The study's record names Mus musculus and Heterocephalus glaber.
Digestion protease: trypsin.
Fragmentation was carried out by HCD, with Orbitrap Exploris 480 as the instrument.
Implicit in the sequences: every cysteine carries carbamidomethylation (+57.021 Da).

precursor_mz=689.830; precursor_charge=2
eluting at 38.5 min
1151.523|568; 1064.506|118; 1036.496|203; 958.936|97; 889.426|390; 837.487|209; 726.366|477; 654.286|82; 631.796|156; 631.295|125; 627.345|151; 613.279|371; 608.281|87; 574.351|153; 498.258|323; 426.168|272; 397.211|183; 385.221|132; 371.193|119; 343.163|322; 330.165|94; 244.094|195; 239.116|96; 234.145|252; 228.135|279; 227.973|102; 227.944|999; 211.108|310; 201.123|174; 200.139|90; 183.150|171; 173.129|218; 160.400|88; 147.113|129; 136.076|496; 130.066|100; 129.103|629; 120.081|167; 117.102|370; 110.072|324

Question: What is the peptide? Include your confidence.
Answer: VQDFYIDTYSK (0.99)

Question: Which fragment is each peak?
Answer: 147.11 is y1; 234.15 is y2; 397.21 is y3; 498.26 is y4; 613.28 is y5; 726.37 is y6; 889.43 is y7; 1036.50 is y8; 1151.52 is y9; 228.14 is b2; 343.16 is b3; 129.10 is y1-H2O; 631.30 is y10-H2O(2+); 211.11 is b2-NH3; 200.14 is a2; 244.09 is internal QD; 330.17 is internal IDT; 426.17 is internal DFY; 120.08 is Imm-F; 136.08 is Imm-Y; 631.80 is y10-H2O(2+) M+1

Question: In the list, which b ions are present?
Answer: b2 and b3.